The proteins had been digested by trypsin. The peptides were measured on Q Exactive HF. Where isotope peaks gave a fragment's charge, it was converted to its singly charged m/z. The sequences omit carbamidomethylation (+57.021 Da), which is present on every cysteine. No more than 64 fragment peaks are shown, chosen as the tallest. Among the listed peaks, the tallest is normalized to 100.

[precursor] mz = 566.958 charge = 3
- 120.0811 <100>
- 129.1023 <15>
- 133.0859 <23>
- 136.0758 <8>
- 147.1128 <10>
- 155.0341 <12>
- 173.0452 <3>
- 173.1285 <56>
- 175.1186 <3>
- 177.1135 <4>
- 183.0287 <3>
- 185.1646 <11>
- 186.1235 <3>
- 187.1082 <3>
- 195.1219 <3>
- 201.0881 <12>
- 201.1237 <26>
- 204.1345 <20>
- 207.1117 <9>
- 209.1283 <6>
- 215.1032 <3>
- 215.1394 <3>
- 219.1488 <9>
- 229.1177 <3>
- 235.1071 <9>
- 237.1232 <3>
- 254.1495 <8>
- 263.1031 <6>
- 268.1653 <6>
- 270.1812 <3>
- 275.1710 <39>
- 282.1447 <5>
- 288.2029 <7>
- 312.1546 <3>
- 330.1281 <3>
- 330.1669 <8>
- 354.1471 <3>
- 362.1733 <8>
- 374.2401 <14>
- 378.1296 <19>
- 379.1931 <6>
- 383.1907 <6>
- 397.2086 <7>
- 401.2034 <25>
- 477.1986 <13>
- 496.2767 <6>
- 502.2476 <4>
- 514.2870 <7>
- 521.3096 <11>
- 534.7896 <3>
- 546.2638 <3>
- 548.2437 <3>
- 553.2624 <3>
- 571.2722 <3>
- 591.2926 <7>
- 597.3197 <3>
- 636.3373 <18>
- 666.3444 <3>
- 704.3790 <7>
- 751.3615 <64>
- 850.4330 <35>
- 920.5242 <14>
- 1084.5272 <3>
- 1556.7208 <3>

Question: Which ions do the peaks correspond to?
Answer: y1+ +K = 147.1128 | y2+ +G = 204.1345 | y3+ +A = 275.1710 | y4+ +V = 374.2401 | y5+ +F = 521.3096 | y6+ +D = 636.3373 | y7+ +D = 751.3615 | y8+ +V = 850.4330 | y10+ +SF = 1084.5272 | b2+ +TV = 201.1237 | b3+ +E = 330.1669 | b4+ +A = 401.2034 | b5+ +I = 514.2870 | y1-H2O+ = 129.1023 | y2-H2O+ = 186.1235 | y2-NH3+ = 187.1082 | b3-H2O+ = 312.1546 | b4-H2O+ = 383.1907 | b5-H2O+ = 496.2767 | b6-H2O+ = 597.3197 | a2+ = 173.1285 | int(EA) = 201.0881 | int(SF-CO) = 207.1117 | int(VD) = 215.1032 | int(IT) = 215.1394 | int(VE) = 229.1177 | int(SF) = 235.1071 | int(DF) = 263.1031 | int(VDD) = 330.1281 | int(FVD) = 362.1733 | int(DDF) = 378.1296 | int(FVDD) = 477.1986 | immonium F = 120.0811

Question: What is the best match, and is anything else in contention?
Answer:
* TVEAITSFVDDFVAGK (near certain)

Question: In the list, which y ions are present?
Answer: y1, y2, y3, y4, y5, y6, y7, y8 and y10.

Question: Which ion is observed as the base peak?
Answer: At m/z 120.0811: immonium F, corresponding to the immonium ion of phenylalanine.

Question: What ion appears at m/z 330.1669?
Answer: m/z 330.1669 corresponds to b3+, i.e. the first 3 residues (TVE), charge 1+.